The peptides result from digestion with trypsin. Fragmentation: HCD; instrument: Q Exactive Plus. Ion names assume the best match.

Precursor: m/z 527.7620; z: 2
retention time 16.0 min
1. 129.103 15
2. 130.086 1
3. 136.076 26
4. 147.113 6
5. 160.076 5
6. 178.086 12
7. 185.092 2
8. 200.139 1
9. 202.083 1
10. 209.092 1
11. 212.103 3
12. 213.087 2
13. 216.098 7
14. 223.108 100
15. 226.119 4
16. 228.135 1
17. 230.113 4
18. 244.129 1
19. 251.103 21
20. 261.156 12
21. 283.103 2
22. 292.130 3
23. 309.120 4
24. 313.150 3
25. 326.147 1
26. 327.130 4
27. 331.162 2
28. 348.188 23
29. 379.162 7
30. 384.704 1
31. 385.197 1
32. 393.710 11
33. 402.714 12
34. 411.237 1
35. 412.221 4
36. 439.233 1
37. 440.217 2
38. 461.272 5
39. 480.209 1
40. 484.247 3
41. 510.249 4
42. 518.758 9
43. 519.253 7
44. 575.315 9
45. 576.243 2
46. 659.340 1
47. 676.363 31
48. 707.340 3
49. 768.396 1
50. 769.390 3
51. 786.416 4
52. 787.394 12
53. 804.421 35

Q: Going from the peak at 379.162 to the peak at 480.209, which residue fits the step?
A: gap=101.047; residue=threonine (T); residue mass=101.048

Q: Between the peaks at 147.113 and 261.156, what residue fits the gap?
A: The peaks are 114.043 apart, matching asparagine (N) with residue mass 114.043.

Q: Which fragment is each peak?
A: a2 (223.108), y7 (804.421), y6 (676.363), Imm-Y (136.076), y3 (348.188), b2 (251.103), y1-H2O (129.103), y2 (261.156), y7-NH3 (787.394), y7^2 (402.714), y7-H2O^2 (393.710), precursor-H2O^2 (518.758), y5 (575.315), precursor-NH3^2 (519.253), b3 (379.162), internal-TN (216.098), y1 (147.113), y4 (461.272), y7-H2O (786.416), internal-QT (230.113), internal-YQ (292.130), internal-QT-H2O (212.103), b6 (707.340), y8^2 (484.247), y3-NH3 (331.162), b5-H2O (576.243), y1-NH3 (130.086), y2-NH3 (244.129), internal-SN (202.083), internal-NI-CO (200.139), internal-NI (228.135), y6-NH3 (659.340), b4 (480.209)

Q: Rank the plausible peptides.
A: SYQTNISNK
How sure: 0.99
Could also be: none in contention